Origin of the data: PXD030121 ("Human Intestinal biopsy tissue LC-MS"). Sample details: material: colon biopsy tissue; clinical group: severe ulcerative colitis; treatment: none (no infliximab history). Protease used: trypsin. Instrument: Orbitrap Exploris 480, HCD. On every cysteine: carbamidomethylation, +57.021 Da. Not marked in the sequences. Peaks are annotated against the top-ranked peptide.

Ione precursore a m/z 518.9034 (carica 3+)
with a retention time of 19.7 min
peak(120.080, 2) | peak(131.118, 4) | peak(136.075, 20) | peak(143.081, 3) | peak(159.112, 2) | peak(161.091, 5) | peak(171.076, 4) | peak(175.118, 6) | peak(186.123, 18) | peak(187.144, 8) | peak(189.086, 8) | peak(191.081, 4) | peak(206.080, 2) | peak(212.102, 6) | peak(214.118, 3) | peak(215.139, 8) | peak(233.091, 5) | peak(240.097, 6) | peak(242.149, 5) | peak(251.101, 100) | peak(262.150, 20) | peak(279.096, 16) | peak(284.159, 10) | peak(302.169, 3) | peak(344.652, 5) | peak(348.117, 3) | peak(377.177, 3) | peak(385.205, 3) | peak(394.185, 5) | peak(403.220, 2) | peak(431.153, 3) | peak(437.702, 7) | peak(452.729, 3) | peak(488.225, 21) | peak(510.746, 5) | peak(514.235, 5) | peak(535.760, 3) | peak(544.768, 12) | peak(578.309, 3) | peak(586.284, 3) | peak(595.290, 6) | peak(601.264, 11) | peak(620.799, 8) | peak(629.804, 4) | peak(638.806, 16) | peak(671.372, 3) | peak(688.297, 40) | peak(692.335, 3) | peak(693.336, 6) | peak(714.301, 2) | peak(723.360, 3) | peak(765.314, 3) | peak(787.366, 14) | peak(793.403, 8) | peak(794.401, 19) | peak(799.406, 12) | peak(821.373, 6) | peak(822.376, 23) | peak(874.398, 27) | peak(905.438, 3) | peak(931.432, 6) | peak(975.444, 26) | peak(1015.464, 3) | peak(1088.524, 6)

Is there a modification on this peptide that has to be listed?
The answer is no.

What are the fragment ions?
y1 +R 175.118, y2 +S 262.150, y3 +D 377.177, y4 +H 514.235, y5 +S 601.264, y6 +S 688.297, y6++ 344.652, y7 +V 787.366, y7++ 394.185, y8 +S 874.398, y8++ 437.702, y9 +T 975.444, y9++ 488.225, y10 +L 1088.524, y10++ 544.768, y11++ +T 595.290, y12++ +S 638.806, b2 +DY 279.096, y10-H2O++ 535.760, y11-H2O++ 586.284, y12-H2O++ 629.804, b3-H2O 348.117, a2 251.101, internal ST-CO 161.091, internal ST-H2O 171.076, internal TL-CO 187.144, internal ST 189.086, internal TL 215.139, internal STL-H2O 284.159, internal STL 302.169, internal STLT 403.220, imm Y 136.075

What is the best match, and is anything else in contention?
DYSTLTSVSSHDSR (confidence 99%)

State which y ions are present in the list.
y1, y2, y3, y4, y5, y6, y7, y8, y9, y10, y11 and y12.

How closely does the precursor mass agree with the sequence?
-4.8 ppm, based on a calculated m/z of 518.9059.

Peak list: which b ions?
b2.